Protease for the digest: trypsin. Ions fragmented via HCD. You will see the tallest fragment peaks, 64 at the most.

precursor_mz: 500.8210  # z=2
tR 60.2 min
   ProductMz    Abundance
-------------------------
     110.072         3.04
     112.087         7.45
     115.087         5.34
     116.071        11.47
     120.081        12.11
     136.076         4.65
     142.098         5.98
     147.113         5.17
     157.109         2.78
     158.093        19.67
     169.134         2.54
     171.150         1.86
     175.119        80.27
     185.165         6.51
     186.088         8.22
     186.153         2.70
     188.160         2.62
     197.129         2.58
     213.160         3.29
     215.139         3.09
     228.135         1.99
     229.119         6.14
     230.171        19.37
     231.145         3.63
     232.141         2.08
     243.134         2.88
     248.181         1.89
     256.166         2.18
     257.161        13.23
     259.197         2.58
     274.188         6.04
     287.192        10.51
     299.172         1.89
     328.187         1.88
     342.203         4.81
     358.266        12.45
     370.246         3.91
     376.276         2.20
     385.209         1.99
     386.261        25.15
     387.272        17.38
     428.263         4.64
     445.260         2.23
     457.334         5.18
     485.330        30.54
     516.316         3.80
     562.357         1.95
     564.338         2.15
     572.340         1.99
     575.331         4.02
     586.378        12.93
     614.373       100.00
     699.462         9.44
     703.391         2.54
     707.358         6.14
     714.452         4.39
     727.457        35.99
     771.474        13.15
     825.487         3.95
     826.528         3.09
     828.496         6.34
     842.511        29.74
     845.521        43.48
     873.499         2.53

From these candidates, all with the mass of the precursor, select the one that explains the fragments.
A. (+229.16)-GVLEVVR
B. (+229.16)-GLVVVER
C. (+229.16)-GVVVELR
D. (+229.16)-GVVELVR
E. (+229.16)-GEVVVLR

D, which is (+229.16)-GVVELVR. Count of matched b and y ions: 7 for A, 4 for B, 7 for C, 11 for D and 6 for E.

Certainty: almost certain, 99%
Ion assignments: b(4) = 614.373; y(1) = 175.119; b(5) = 727.457; b(3) = 485.330; b(2) = 386.261; y(1)-NH3 = 158.093; cleaved tag = 230.171; y(3) = 387.272; y(2)-NH3 = 257.161; a(4) = 586.378; a(2) = 358.266; b(1) = 287.192; a(5) = 699.462; R-NH3 immonium = 112.087; int(LV-CO) = 185.165; int(VE) = 229.119; y(2) = 274.188; a(3) = 457.334; int(VEL) = 342.203; y(6) = 714.452; y(3)-NH3 = 370.246; y(4) = 516.316; int(LV) = 213.160; int(EL-CO) = 215.139; b(6) = 826.528; int(EL) = 243.134; y(1)-H2O = 157.109; a(1) = 259.197; int(VVE) = 328.187